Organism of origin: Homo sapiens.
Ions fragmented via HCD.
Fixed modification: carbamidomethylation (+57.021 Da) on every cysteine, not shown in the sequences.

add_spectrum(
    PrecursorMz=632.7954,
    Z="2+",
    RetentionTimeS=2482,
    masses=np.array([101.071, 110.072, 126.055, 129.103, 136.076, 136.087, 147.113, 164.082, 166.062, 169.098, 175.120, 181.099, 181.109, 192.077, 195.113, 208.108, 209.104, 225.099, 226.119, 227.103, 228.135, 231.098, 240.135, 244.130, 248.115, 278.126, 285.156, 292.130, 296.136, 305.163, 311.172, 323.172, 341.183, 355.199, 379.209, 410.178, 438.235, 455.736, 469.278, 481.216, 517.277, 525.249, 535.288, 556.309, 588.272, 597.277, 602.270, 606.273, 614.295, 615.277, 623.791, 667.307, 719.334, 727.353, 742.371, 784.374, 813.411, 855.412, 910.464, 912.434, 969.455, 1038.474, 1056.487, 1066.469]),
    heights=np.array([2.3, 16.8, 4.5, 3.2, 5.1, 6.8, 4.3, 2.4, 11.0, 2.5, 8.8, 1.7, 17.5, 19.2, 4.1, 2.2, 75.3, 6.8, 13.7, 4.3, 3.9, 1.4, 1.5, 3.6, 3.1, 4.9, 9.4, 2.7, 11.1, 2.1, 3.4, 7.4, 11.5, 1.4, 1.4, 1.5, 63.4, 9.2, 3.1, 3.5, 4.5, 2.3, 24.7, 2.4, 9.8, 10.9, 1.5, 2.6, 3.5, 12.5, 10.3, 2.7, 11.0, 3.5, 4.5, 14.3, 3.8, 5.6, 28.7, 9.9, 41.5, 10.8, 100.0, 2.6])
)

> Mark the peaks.
y(1) (175.120), y(3) (379.209), y(7) (727.353), y(8) (784.374), y(9) (855.412), y(10) (912.434), y(11) (969.455), y(12) (1056.487), y(13)++ (597.277), b(2) (209.104), b(3) (296.136), b(5) (410.178), b(6) (481.216), y(2)-NH3 (305.163), y(4)-NH3 (525.249), y(12)-H2O (1038.474), y(13)-H2O++ (588.272), b(3)-H2O (278.126), a(2) (181.109), precursor-H2O++ (623.791), int HS (225.099), int GAY (292.130), imm H (110.072), imm Y (136.076)

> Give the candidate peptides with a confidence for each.
AHSGGAGGGAYGFR
Certainty: secure